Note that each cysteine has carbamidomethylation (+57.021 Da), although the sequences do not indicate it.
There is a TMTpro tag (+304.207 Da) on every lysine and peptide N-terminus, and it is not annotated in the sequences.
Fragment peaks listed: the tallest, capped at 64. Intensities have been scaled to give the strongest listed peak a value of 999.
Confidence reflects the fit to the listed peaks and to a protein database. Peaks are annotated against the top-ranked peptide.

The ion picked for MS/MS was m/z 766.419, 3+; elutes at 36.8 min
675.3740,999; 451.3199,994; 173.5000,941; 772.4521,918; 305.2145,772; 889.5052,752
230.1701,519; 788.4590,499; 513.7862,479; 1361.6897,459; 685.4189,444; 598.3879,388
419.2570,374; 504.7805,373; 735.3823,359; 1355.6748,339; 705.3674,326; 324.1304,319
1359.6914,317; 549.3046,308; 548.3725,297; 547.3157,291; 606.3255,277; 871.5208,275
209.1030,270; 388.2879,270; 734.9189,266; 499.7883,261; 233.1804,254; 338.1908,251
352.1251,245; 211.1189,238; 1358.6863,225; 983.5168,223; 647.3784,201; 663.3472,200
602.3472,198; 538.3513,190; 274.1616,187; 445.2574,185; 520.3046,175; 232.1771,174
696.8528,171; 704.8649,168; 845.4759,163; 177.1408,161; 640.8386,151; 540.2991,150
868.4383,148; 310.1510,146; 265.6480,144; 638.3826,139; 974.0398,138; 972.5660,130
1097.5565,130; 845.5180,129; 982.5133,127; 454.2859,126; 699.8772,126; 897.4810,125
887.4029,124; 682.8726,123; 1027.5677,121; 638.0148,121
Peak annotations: 451.3199 = y1 +K, 598.3879 = y2 +F, 685.4189 = y3 +S, 772.4521 = y4 +S, 871.5208 = y5 +V, 972.5660 = y6 +T, 419.2570 = b1 +N, 547.3157 = b2 +Q, 675.3740 = b3 +Q, 788.4590 = b4 +I, 889.5052 = b5 +T, 513.7862 = b6 2+ +H, 549.3046 = b7 2+ +A, 606.3255 = b8 2+ +N, 663.3472 = b9 2+ +N, 504.7805 = b6-H2O 2+, 540.2991 = b7-H2O 2+, 647.3784 = a3, 209.1030 = HA internal, 310.1510 = THA internal, 305.2145 = cleaved tag
Proposed sequence: NQQITHANNTVSSFK
Confidence: secure
Mods: only the fixed ones; Chemical formula: C87[13C]14H163N25[15N]4O31; Calculated mass: 2296.2421 Da; Intensity explained: 48%; Bond coverage: 14 of 14; Protein's organism: Rattus norvegicus; Measured neutral mass: 2296.235 Da

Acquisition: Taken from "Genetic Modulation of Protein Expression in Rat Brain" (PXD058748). The sample material stems from Rattus norvegicus. Sample conditions: material: whole brain. Protein digestion was performed with trypsin. MS instrument: Orbitrap Fusion | fragmentation: HCD.